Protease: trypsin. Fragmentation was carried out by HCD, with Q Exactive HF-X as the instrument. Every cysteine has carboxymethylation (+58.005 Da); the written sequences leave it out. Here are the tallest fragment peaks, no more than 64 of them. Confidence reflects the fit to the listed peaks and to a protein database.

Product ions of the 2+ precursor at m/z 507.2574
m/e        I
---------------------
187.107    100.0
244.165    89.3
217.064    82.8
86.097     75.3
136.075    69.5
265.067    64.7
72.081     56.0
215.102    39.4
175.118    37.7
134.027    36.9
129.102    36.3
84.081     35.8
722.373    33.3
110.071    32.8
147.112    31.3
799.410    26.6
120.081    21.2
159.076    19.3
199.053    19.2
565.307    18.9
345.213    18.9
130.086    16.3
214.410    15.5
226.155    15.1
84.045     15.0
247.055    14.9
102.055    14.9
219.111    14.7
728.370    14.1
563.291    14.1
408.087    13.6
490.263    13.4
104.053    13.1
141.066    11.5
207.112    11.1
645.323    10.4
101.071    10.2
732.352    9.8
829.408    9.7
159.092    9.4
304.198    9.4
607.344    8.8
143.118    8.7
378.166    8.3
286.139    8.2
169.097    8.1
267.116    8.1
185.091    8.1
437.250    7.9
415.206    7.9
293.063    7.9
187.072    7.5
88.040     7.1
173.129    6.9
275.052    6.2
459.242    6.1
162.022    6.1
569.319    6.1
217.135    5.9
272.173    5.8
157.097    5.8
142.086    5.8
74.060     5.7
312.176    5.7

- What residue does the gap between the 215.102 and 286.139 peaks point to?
  The difference is 71.037, which corresponds to alanine (A), residue mass 71.037.

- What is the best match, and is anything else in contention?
  DVAYQYVR, 0.99

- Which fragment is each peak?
  187.11 is a(2), 136.08 is imm. Y, 72.08 is imm. V, 215.10 is b(2), 175.12 is y(1), 799.41 is y(6), 565.31 is y(4), 84.05 is imm. Q-NH3, 728.37 is y(5), 101.07 is imm. Q, 286.14 is b(3), 437.25 is y(3), 88.04 is a(1)

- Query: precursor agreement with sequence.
  The deviation from the calculated m/z of 507.2562 is +2.4 ppm.

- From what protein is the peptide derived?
  Single-stranded DNA-binding protein, mitochondrial (SSBP1, F6UY73, Callithrix jacchus), residues 94 to 101.

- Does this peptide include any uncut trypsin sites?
  None present.

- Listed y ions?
  y1, y3, y4, y5 and y6.